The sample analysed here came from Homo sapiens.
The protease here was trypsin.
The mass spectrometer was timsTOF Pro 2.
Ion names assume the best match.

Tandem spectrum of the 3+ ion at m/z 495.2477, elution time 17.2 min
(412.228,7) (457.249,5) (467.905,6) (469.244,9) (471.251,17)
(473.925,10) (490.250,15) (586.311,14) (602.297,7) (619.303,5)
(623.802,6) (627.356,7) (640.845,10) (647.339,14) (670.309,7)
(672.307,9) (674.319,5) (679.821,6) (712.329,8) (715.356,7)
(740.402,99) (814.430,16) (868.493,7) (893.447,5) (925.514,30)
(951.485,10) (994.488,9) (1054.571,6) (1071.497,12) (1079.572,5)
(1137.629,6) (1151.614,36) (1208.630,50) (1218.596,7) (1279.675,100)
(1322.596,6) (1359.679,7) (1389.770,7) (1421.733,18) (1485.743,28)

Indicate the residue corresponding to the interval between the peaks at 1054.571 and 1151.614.
Delta = 97.043; match: proline (P) (residue mass 97.053).

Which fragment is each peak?
1279.675 = y13, 740.402 = y7, 1208.630 = y12, 1151.614 = y11, 925.514 = y9, 627.356 = y6, 868.493 = y8, 1054.571 = y10, 457.249 = y4

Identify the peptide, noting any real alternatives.
GM(ox)AGPEGKP(ox)GLQGPR
Assignment confidence: highly likely, 85%
Also possible: none

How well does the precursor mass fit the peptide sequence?
Since the calculated m/z is 495.2489, the error works out to -2.5 ppm.

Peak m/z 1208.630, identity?
Assignment for m/z 1208.630: y12, i.e. the last 12 residues (GPEGKPGLQGPR), charge 1+.